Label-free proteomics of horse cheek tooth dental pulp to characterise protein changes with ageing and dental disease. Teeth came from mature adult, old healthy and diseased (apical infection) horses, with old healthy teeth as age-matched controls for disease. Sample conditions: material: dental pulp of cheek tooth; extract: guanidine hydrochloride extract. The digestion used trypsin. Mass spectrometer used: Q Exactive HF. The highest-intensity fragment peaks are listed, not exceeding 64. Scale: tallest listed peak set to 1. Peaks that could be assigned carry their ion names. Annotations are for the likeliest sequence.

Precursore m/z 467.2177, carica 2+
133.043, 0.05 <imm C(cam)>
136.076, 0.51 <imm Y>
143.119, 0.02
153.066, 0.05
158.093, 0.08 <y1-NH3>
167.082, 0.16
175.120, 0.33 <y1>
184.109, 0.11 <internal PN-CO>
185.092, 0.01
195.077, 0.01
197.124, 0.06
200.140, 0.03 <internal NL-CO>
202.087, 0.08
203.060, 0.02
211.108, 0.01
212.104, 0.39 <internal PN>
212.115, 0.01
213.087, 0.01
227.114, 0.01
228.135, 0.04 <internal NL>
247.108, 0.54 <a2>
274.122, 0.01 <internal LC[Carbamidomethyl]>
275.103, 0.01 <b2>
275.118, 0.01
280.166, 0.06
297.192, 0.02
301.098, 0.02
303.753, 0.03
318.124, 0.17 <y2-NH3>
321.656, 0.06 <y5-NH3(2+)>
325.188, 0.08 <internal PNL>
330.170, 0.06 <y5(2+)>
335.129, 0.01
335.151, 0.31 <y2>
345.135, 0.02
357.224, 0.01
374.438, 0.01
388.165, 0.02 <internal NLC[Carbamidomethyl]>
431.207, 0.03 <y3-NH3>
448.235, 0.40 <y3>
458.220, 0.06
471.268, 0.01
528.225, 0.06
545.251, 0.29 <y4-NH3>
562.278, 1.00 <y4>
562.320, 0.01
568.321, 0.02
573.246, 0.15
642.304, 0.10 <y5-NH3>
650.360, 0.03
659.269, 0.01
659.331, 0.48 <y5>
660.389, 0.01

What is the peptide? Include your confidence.
[Gln->pyro-Glu]-QYPNLC[Carbamidomethyl]R, probability 99%

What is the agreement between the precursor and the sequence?
Expected m/z 467.2160; deviation +3.6 ppm.